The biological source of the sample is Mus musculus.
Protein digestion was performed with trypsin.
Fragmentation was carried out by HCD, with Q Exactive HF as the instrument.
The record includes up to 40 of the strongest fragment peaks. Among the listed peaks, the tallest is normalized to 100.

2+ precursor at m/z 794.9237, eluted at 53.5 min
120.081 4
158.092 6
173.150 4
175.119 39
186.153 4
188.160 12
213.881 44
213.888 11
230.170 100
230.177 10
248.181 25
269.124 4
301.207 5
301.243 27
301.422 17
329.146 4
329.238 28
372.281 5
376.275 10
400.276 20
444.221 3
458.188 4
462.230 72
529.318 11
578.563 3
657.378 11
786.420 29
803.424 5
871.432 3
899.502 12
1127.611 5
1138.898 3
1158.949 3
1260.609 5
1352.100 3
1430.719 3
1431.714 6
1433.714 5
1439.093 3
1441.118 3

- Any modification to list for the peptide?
  Yes, this peptide carries a TMT 6/10/11-plex tag on the N-terminus.

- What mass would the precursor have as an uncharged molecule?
  Subtract 1.00728 from the m/z and multiply the result by 2: 1587.833 Da.

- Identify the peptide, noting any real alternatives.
  [TMT6plex]-VAEQELLDASER [confident, 99%]

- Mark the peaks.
  158.092 [y1-NH3] | 175.119 [y1] | 230.170 [whole tag] | 301.243 [a1] | 329.146 [int. AEQ] | 329.238 [b1] | 372.281 [a2] | 400.276 [b2] | 444.221 [y4-H2O] | 458.188 [int. AEQE] | 462.230 [y4] | 529.318 [b3] | 657.378 [b4] | 786.420 [b5] | 803.424 [y7] | 899.502 [b6] | 1127.611 [b8] | 1260.609 [y11]

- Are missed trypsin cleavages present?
  No, none.

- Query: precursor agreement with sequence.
  From the calculated m/z, 794.9226, an error of +1.3 ppm follows.

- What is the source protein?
  Myosin-4 (Myh4, Q5SX39), residues 1705 to 1716.